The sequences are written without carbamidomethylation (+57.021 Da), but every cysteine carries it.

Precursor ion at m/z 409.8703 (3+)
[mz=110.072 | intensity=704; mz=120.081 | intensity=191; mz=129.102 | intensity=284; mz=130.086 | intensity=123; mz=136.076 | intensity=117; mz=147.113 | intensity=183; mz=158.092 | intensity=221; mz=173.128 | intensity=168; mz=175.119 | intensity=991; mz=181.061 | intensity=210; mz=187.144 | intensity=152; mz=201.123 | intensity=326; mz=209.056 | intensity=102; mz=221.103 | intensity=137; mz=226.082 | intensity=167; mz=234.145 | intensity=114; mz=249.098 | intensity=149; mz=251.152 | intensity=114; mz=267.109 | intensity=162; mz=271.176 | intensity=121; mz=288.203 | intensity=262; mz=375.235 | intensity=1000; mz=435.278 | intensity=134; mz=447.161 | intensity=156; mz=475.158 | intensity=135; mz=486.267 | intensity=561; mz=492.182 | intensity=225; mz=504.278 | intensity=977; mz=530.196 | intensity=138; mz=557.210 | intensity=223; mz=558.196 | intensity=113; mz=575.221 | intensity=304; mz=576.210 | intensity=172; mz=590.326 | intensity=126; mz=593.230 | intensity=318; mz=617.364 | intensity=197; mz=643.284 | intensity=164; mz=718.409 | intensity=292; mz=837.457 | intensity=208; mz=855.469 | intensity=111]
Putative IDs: {"ENEHTIESLR": "confident"}
Mods: none; Elemental formula: C50H82N16O20; Theoretical neutral mass: 1226.5891 Da; Bonds covered: 7 of 9; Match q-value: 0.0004; Source protein: SFRICE_027821 (SFRICE_027821, A0A2H1W3U0); Position in protein: 238-247; Protein's organism: Spodoptera frugiperda; Residues whose order the peaks leave open: E1-E3
Peak assignments: 175.119 -> y1 +R | 288.203 -> y2 +L | 375.235 -> y3 +S | 504.278 -> y4 +E | 617.364 -> y5 +I | 718.409 -> y6 +T | 855.469 -> y7 +H | 158.092 -> y1-NH3 | 271.176 -> y2-NH3 | 486.267 -> y4-H2O | 837.457 -> y7-H2O | 226.082 -> b2-H2O | 492.182 -> b4-H2O | 593.230 -> b5-H2O | 173.128 -> internal-SL-CO | 201.123 -> internal-SL | 249.098 -> internal-EH-H2O | 267.109 -> internal-EH | 110.072 -> H immonium

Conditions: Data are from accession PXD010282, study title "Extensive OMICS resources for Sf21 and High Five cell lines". Organisms in this study: Spodoptera frugiperda and Trichoplusia ni. Cleavage enzyme: trypsin. Where isotope peaks gave a fragment's charge, it was converted to its singly charged m/z.